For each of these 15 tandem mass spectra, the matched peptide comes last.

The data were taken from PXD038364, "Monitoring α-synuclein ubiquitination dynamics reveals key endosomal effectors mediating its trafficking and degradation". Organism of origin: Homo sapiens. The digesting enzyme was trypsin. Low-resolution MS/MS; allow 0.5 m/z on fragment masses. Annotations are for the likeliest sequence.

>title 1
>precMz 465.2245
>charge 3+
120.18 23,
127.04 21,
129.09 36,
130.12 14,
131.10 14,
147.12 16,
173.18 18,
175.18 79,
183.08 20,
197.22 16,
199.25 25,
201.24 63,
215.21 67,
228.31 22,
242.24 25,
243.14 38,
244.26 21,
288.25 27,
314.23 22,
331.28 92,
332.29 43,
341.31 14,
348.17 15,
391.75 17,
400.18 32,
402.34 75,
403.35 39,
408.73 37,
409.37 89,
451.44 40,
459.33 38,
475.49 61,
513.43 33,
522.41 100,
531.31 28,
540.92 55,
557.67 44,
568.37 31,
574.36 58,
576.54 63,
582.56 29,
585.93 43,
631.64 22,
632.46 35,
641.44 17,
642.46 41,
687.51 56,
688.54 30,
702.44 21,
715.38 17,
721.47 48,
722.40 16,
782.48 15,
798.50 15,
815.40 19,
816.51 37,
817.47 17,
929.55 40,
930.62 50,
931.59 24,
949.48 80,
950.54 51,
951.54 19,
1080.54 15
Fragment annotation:
mz,ion
949.48,y7
175.18,y1
402.34,y3
215.21,a2
576.54,y9++
475.49,y7++
574.36,y5
540.92,y8++
950.54,y7 isotope
721.47,y6
459.33,y4
243.14,b2
120.18,imm(F)
314.23,b3
722.40,y6 isotope
1080.54,y8
First choice: LEAMC[+125.0477]FDGVKR [90%]
Protein: Eukaryotic translation initiation factor 1A, X-chromosomal (EIF1AX, P47813); Organism: Homo sapiens

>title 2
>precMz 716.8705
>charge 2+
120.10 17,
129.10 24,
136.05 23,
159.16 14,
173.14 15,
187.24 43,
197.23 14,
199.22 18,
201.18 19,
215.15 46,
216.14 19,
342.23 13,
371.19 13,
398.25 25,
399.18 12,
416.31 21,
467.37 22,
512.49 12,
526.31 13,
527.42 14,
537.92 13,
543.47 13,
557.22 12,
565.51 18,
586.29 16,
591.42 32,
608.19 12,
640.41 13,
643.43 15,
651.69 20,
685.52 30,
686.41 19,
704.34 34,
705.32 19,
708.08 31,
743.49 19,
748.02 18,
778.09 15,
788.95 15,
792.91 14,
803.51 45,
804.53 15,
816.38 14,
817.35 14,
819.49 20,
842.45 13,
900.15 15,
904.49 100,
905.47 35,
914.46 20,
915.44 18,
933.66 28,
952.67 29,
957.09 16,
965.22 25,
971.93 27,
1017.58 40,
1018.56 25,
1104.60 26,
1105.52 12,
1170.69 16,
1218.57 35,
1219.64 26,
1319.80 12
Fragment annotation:
mz,ion
904.49,y7
215.15,b2
803.51,y6
187.24,a2
1017.58,y8
905.47,y7 isotope
1218.57,y10
704.34,y5
591.42,y4
708.08,prec-H2O++
1219.64,y10 isotope
1104.60,y9
398.25,b4-H2O
1018.56,y8 isotope
129.10,y1-H2O
416.31,b4
705.32,y5 isotope
804.53,y6 isotope
197.23,b2-H2O
842.45,b8
1105.52,y9 isotope
1319.80,y11
First choice: ITNSLTVLC[+125.0477]SEK [90%]
Protein: Eukaryotic translation initiation factor 3 subunit J (EIF3J, O75822); Organism: Homo sapiens

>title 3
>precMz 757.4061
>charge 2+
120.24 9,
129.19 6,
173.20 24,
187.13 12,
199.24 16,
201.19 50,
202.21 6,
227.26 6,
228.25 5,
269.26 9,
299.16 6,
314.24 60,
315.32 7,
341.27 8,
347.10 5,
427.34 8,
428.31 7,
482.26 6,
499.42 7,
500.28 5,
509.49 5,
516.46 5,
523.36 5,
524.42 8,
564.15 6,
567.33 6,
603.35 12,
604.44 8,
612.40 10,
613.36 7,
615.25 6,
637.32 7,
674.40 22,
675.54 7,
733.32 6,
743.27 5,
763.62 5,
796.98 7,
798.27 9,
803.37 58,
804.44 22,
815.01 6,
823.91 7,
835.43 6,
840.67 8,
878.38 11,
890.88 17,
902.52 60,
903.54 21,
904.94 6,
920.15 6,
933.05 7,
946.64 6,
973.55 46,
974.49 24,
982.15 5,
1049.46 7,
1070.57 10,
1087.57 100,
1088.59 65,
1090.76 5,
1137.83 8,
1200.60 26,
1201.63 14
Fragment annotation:
mz,ion
1087.57,y9
1088.59,y9 isotope
902.52,y7
314.24,b3
803.37,y6
201.19,b2
973.55,y8
1200.60,y10
173.20,a2
974.49,y8 isotope
674.40,y5
804.44,y6 isotope
903.54,y7 isotope
1201.63,y10 isotope
603.35,y4
612.40,b6
1070.57,y9-NH3
427.34,b4
840.67,b8
524.42,b5-NH3
675.54,y5 isotope
523.36,b5-H2O
First choice: SLLINAVEASC[+125.0477]IR [90%]

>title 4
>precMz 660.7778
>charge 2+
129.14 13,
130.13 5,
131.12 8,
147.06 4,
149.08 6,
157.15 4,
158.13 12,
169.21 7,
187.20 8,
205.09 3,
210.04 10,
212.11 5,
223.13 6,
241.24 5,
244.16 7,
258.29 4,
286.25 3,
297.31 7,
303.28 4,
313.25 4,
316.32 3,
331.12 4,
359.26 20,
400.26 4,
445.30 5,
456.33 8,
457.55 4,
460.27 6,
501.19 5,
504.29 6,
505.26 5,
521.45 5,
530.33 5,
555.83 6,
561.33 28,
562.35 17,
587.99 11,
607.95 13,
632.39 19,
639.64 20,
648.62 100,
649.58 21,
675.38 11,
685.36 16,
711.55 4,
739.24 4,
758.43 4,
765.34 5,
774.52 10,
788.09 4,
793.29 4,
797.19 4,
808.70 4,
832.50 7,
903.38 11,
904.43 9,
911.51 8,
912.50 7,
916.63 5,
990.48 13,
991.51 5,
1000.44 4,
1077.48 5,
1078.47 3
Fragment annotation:
mz,ion
359.26,y3
990.48,y8
158.13,y1-NH3
903.38,y7
675.38,y6
187.20,b2
169.21,b2-H2O
460.27,y4
991.51,y8 isotope
130.13,b1
1077.48,y9
331.12,b4
313.25,b4-H2O
157.15,y1-H2O
400.26,b5-H2O
1078.47,y9 isotope
First choice: [+42.0106]-SGGSSC[+125.0477]SQTPSR [90%]
Protein: Eukaryotic translation initiation factor 4E-binding protein 1 (EIF4EBP1, Q13541); Organism: Homo sapiens

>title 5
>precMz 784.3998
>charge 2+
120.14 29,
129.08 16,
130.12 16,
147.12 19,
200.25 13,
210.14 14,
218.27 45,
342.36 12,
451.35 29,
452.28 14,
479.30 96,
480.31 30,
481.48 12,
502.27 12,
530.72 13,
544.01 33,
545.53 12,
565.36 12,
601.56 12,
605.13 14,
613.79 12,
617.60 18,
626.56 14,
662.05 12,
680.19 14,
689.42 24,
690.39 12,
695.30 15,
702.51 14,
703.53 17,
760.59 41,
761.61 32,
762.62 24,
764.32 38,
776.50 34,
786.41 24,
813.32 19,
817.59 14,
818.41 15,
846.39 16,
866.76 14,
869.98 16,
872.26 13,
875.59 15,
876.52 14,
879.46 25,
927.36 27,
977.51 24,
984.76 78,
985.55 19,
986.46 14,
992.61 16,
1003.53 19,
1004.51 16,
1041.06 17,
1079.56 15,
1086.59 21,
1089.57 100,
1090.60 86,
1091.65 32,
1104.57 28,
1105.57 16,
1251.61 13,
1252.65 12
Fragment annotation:
mz,ion
1089.57,y10
479.30,b3
1090.60,y10 isotope
218.27,y2
760.59,b6
480.31,b3 isotope
120.14,imm(F)
451.35,a3
1104.57,b9
879.46,y8
689.42,b5
1086.59,b9-H2O
147.12,y1
1003.53,b8
129.08,y1-H2O
1105.57,b9 isotope
992.61,y9
200.25,y2-H2O
1251.61,b10
545.53,y10++
1252.65,b10 isotope
690.39,b5 isotope
565.36,y5
First choice: C[+125.0477]LHPLANETFVAK [90%]
Protein: Four and a half LIM domains protein 1 (FHL1, Q13642); Organism: Homo sapiens

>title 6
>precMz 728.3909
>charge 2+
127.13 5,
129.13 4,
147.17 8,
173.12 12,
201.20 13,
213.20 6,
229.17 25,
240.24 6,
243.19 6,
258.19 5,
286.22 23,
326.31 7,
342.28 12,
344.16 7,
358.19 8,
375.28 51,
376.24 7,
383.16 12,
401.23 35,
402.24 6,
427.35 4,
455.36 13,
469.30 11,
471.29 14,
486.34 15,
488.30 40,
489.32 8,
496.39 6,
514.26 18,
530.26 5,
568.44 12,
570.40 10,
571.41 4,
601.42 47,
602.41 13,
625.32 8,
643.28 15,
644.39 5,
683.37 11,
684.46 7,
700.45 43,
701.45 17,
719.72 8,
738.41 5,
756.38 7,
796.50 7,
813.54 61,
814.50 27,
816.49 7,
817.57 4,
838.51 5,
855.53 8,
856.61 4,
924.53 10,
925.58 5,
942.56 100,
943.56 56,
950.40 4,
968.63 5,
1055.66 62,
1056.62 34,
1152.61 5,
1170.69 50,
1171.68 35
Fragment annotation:
mz,ion
942.56,y7
1055.66,y8
813.54,y6
943.56,y7 isotope
375.28,y2
1170.69,y9
601.42,y4
700.45,y5
488.30,y3
401.23,b4
1171.68,y9 isotope
1056.62,y8 isotope
814.50,y6 isotope
286.22,b3
514.26,b5
701.45,y5 isotope
643.28,b6
486.34,a5
471.29,y3-NH3
602.41,y4 isotope
173.12,b2
383.16,b4-H2O
683.37,y5-NH3
924.53,y7-H2O
358.19,y2-NH3
855.53,b8
625.32,b6-H2O
489.32,y3 isotope
147.17,y1
756.38,b7
376.24,y2 isotope
796.50,y6-NH3
402.24,b4 isotope
496.39,b5-H2O
968.63,b9
838.51,b8-NH3
738.41,b7-H2O
644.39,b6 isotope
258.19,a3
1152.61,y9-H2O
856.61,b8 isotope
129.13,y1-H2O
First choice: GDLDLELVLLC[+125.0477]K [90%]
Protein: Interleukin enhancer-binding factor 3 (ILF3, Q12906); Organism: Homo sapiens

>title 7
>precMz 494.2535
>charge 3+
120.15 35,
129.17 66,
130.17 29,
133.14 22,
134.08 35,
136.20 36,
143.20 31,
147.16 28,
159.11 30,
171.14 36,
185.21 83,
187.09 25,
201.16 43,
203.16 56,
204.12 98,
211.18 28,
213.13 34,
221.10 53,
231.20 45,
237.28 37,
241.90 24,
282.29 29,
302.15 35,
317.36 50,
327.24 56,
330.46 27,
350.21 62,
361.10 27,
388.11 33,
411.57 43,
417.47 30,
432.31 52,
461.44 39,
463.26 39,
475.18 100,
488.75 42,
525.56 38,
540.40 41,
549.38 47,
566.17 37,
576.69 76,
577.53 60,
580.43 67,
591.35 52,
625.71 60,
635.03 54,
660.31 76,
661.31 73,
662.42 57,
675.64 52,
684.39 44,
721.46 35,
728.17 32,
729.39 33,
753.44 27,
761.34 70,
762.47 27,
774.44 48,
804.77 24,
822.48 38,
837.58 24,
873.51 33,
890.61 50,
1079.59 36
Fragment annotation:
mz,ion
204.12,y2
185.21,a2
660.31,y5
761.34,y6
350.21,b3
635.03,y10++
432.31,y4
591.35,b5
317.36,y3
684.39,y11++
411.57,b7++
463.26,b4
525.56,b8++
566.17,y9++
213.13,b2
147.16,y1
361.10,b6++
762.47,y6 isotope
187.09,y2-NH3
First choice: IVHLQETC[+125.0477]DLGK [90%]
Protein: Neurolysin, mitochondrial (NLN, Q9BYT8); Organism: Homo sapiens

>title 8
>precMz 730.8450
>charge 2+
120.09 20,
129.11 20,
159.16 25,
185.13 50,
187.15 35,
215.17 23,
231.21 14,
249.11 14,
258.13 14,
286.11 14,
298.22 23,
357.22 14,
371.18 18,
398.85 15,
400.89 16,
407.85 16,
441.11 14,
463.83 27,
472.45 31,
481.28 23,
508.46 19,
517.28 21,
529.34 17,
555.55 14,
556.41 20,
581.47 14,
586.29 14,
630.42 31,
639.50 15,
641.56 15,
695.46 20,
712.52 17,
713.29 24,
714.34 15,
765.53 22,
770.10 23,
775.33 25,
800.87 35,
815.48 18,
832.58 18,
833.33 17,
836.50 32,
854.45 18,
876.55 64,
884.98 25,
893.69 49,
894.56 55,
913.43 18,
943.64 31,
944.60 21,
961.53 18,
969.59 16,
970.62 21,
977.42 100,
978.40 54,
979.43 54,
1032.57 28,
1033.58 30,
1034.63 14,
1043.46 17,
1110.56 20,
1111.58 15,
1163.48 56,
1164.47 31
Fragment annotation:
mz,ion
977.42,y7
876.55,y6
1163.48,y8
978.40,y7 isotope
185.13,b2
1164.47,y8 isotope
159.16,imm(W)
775.33,y5
298.22,b3
815.48,b7
1043.46,b8
First choice: IAIWTTEC[+125.0477]ENR [90%]
Protein: Eukaryotic translation initiation factor 4E (EIF4E, P06730); Organism: Homo sapiens

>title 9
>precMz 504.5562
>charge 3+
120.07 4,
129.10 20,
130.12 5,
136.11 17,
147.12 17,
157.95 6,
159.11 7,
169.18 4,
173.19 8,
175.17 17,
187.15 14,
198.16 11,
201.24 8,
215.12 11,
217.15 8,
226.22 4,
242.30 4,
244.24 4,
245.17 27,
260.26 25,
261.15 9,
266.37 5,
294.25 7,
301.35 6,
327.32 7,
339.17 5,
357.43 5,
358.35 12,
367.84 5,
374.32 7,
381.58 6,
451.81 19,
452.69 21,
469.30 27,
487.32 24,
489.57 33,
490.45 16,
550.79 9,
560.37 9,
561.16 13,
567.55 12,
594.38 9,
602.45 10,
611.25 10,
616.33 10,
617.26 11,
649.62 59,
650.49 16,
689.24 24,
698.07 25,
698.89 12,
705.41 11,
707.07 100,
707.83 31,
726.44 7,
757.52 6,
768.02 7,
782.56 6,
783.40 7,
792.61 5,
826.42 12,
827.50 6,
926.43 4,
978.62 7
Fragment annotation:
mz,ion
707.07,y11++
649.62,y10++
689.24,y6
487.32,y4
175.17,y1
187.15,a2
826.42,y7
215.12,b2
602.45,y5
374.32,y3
827.50,y7 isotope
244.24,y4++
First choice: VDC[+125.0477]DQHSDIAQR [90%]
Protein: Endoplasmic reticulum resident protein 44 (ERP44, Q9BS26); Organism: Homo sapiens

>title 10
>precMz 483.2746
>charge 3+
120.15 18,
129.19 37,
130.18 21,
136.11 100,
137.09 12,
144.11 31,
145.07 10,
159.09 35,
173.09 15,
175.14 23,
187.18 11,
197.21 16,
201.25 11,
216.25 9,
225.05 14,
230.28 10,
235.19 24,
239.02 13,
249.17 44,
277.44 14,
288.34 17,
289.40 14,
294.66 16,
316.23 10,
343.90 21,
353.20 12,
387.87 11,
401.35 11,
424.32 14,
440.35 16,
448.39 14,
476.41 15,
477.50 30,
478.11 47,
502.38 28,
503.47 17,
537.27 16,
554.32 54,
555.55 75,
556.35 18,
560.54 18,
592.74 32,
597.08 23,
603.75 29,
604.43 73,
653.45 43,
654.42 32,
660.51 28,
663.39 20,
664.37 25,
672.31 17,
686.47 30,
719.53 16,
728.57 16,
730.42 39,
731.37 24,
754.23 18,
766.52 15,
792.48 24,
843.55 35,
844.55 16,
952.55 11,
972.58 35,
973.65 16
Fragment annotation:
mz,ion
555.55,y8++
730.42,y5
972.58,y7
843.55,y6
477.50,prec-H2O+++
660.51,y10++
502.38,y4
175.14,y1
288.34,y2
973.65,y7 isotope
844.55,y6 isotope
476.41,b4
448.39,a4
201.25,y3++
401.35,y3
First choice: KLPHELC[+125.0477]TLIR [90%]
Protein: Mitochondrial-processing peptidase subunit alpha (PMPCA, Q10713); Organism: Homo sapiens

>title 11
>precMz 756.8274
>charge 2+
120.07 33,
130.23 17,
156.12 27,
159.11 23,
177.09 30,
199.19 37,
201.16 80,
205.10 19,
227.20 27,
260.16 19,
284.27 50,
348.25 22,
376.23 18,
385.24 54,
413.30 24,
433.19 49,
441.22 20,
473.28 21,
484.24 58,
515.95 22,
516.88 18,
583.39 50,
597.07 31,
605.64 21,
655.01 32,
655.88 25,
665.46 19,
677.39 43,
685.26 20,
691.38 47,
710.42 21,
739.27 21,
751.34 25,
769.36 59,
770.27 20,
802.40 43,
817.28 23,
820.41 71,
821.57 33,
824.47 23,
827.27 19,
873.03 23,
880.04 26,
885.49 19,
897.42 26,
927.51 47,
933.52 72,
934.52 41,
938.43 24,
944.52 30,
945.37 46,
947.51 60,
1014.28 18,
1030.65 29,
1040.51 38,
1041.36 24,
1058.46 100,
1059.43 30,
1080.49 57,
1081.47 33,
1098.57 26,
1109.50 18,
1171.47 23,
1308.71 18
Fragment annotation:
mz,ion
933.52,y7
820.41,y6
1080.49,y8
284.27,y2
433.19,b3
691.38,y5
934.52,y7 isotope
1081.47,y8 isotope
821.57,y6 isotope
120.07,imm(F)
655.01,y9++
177.09,a2
205.10,b2
1308.71,y9
130.23,y1-NH3
First choice: GFC[+125.0477]FLEYEDHK [90%]

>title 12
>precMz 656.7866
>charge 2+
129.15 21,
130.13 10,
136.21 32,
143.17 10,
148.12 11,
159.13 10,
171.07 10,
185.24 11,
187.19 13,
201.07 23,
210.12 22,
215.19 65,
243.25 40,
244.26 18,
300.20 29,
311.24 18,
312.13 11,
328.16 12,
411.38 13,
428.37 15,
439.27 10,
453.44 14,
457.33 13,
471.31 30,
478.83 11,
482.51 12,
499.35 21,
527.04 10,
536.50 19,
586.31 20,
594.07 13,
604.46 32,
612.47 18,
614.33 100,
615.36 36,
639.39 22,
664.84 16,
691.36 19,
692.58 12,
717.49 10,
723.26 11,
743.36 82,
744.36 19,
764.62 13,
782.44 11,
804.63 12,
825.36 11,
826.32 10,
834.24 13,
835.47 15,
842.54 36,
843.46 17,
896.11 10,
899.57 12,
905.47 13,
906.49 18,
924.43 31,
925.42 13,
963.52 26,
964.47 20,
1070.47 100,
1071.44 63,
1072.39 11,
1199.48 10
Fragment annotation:
mz,ion
614.33,y4
1070.47,y7
743.36,y5
215.19,a2
1071.44,y7 isotope
243.25,b2
615.36,y4 isotope
842.54,y6
471.31,b3
499.35,y3-H2O
744.36,y5 isotope
843.46,y6 isotope
1199.48,y8
First choice: LEC[+125.0477]VEPNC[+125.0477]R [90%]

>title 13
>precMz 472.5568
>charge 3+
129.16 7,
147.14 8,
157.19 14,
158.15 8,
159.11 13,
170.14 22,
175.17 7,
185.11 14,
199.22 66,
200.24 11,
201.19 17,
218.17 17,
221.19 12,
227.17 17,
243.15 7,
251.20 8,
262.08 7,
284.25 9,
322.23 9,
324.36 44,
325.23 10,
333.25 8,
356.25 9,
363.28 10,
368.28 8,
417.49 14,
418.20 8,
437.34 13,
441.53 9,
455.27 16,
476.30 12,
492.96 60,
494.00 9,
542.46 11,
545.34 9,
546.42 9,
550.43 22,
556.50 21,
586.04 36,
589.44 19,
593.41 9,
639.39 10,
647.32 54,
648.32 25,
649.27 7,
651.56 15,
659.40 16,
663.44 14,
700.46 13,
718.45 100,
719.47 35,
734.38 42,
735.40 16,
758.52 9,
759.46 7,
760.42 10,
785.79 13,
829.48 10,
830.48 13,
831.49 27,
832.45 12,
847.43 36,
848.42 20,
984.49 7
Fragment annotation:
mz,ion
492.96,y7++
647.32,y4
324.36,y4++
734.38,y5
586.04,y9++
847.43,y6
648.32,y4 isotope
550.43,y3
848.42,y6 isotope
218.17,a2
735.40,y5 isotope
651.56,y10++
157.19,y1-H2O
542.46,y8++
322.23,y2
333.25,b3
175.17,y1
984.49,y7
First choice: NMSVHLSPC[+125.0477]FR [90%]
Protein: Small ribosomal subunit protein uS17 (RPS11, P62280); Organism: Homo sapiens

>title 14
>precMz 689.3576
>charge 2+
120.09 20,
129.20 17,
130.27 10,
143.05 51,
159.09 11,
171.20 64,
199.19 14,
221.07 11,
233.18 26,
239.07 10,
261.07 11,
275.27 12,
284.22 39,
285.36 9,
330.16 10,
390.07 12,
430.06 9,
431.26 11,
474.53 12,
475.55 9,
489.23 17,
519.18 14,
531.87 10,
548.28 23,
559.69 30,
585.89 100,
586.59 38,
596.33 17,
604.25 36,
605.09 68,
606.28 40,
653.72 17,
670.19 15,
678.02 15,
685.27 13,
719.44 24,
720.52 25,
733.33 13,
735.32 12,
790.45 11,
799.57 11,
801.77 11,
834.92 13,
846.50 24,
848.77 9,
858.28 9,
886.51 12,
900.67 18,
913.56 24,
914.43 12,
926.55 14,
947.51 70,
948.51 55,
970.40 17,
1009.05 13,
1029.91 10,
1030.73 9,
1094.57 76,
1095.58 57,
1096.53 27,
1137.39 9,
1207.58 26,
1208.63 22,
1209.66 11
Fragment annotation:
mz,ion
1094.57,y8
947.51,y7
171.20,b2
1095.58,y8 isotope
143.05,a2
284.22,b3
604.25,y9++
1207.58,y9
719.44,y6
1208.63,y9 isotope
120.09,imm(F)
519.18,y4
275.27,y2
474.53,y7++
431.26,b4
First choice: AVLFC[+125.0477]LSEDKK [90%]
Protein: Cofilin-1 (CFL1, P23528); Organism: Homo sapiens

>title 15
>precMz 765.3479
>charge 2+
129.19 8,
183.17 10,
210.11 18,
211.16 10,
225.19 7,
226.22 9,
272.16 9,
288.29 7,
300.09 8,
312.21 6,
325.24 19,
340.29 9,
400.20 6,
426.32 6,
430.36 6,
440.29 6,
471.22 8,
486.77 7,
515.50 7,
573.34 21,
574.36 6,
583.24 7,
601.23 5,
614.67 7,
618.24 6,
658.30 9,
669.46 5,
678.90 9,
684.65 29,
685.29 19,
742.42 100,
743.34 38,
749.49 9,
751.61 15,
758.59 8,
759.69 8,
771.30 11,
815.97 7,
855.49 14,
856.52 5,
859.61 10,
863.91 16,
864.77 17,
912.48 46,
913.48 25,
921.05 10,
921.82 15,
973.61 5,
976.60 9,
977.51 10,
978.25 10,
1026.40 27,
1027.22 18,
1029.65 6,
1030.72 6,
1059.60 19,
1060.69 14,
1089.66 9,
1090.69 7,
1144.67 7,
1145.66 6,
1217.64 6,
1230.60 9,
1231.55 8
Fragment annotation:
mz,ion
742.42,y5
912.48,y7
743.34,y5 isotope
913.48,y7 isotope
1059.60,y8
855.49,y6
1060.69,y8 isotope
771.30,b7-NH3
658.30,b6-NH3
272.16,a2
1230.60,y10
300.09,b2
1231.55,y10 isotope
471.22,b4
288.29,y2
400.20,y3-NH3
618.24,b5
856.52,y6 isotope
601.23,b5-NH3
First choice: AC[+125.0477]GNFGIPC[+125.0477]ELR [90%]
Protein: Bifunctional phosphoribosylaminoimidazole carboxylase/phosphoribosylaminoimidazole succinocarboxamide synthetase (PAICS, P22234); Organism: Homo sapiens